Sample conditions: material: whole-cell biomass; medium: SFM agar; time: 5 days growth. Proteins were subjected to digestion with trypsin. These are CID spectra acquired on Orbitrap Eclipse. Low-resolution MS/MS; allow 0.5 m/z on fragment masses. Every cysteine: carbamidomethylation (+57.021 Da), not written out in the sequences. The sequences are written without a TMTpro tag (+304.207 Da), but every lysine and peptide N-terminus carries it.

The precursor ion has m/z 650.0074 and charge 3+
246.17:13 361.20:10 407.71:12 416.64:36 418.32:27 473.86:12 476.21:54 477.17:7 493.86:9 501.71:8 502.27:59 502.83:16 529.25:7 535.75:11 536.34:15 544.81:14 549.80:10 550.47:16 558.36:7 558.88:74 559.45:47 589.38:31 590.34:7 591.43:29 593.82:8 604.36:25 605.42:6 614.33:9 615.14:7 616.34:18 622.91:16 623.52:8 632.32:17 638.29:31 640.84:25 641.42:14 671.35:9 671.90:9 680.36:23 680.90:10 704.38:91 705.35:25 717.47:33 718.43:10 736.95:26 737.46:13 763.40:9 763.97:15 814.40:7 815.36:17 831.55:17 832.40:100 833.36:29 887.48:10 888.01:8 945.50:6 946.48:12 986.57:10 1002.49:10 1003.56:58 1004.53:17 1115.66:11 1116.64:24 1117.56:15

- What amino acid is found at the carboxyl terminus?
  Arginine, written R.

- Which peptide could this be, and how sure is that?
  IWLNDGLQDIDDAR
Confidence: 99%
Alternative assignments: none in contention

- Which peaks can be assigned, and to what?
  246.17 -> y2; 361.20 -> y3; 416.64 -> y7++; 418.32 -> b1; 476.21 -> y4; 477.17 -> y4 isotope; 501.71 -> y9++; 549.80 -> b7-H2O++; 558.88 -> b7++; 559.45 -> y10++; 589.38 -> y5; 590.34 -> y5 isotope; 604.36 -> b2; 605.42 -> b2 isotope; 616.34 -> y11++; 622.91 -> b8++; 671.35 -> b9-H2O++; 680.36 -> b9++; 704.38 -> y6; 705.35 -> y6 isotope; 717.47 -> b3; 718.43 -> b3 isotope; 736.95 -> b10++; 815.36 -> y7-NH3; 831.55 -> b4; 832.40 -> y7; 833.36 -> y7 isotope; 887.48 -> b13++; 945.50 -> y8; 946.48 -> b5; 986.57 -> b6-NH3; 1002.49 -> y9; 1003.56 -> b6; 1004.53 -> b6 isotope; 1116.64 -> b7